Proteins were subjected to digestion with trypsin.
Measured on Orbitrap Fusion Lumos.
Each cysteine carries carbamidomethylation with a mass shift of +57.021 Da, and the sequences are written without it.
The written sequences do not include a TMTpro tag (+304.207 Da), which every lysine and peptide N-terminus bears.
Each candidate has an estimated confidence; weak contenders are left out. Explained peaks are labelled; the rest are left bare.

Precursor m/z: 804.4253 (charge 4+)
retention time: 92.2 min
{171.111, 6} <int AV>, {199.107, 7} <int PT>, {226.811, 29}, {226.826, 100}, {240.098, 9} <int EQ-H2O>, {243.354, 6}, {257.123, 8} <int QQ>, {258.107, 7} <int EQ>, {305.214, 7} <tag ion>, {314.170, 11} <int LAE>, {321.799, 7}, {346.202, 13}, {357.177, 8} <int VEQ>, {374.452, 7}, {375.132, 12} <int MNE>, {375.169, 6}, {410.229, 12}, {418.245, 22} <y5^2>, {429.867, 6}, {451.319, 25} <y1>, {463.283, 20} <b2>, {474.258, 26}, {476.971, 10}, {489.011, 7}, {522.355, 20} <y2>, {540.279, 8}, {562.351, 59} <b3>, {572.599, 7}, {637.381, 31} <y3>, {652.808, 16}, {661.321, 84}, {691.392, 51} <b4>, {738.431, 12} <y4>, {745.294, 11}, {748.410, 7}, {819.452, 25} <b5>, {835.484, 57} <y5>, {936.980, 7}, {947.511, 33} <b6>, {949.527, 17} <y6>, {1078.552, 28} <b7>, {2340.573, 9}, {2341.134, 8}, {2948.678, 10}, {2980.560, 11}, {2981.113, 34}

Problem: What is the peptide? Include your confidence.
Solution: SAVEQQMNELLAEYLLENPTDAK
Confidence: 99%

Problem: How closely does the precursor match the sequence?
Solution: The deviation from the calculated m/z of 804.4254 is -0.1 ppm.

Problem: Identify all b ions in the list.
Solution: b2, b3, b4, b5, b6 and b7.

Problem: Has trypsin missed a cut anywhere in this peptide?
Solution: No site was missed.

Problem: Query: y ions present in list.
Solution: y1, y2, y3, y4, y5 and y6.